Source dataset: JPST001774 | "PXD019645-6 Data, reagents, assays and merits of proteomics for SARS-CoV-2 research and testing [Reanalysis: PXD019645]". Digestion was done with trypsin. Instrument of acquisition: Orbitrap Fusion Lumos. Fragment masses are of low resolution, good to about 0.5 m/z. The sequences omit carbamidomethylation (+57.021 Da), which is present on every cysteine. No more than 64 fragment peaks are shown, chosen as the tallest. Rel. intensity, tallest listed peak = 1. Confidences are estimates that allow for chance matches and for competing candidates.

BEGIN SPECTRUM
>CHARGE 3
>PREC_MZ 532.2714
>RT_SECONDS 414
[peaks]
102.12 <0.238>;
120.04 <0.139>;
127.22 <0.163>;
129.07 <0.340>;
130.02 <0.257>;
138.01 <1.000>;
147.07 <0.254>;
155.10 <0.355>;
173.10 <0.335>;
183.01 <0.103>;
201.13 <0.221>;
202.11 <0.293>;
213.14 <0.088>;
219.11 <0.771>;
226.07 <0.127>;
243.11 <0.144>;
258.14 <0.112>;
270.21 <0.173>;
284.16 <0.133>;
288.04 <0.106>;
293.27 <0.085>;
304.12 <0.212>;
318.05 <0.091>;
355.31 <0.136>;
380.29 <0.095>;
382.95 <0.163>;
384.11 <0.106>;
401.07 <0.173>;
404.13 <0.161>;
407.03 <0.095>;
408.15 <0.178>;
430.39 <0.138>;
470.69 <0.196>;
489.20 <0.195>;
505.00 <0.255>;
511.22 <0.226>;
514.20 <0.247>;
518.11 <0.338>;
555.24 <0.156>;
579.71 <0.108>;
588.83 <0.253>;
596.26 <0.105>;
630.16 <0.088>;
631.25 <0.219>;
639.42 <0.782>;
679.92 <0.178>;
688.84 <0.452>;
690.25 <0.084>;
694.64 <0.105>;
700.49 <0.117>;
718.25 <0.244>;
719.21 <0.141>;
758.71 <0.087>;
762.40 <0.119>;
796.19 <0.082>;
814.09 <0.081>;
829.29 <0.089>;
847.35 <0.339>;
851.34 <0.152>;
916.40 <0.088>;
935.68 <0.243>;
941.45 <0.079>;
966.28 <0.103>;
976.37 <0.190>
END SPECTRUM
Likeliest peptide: AM(ox)VTSLEESLNKEK
Certainty: secure
PTMs: oxidation on M2; Formula: C66H115N17O26S; Mass error: +0.2 ppm; Intensity explained: 38%; Bonds covered: 11 of 13; Order taken from the database: S5-L6, K12-E13
Peak assignments: 147.07 = y1; 404.13 = y3; 518.11 = y4; 631.25 = y5; 718.25 = y6; 847.35 = y7; 976.37 = y8; 588.83 = y10 2+; 639.42 = y11 2+; 688.84 = y12 2+; 762.40 = y13 2+; 219.11 = b2; 318.05 = b3; 596.26 = b11 2+; 129.07 = y1-H2O; 401.07 = b4-H2O; 719.21 = y6 13C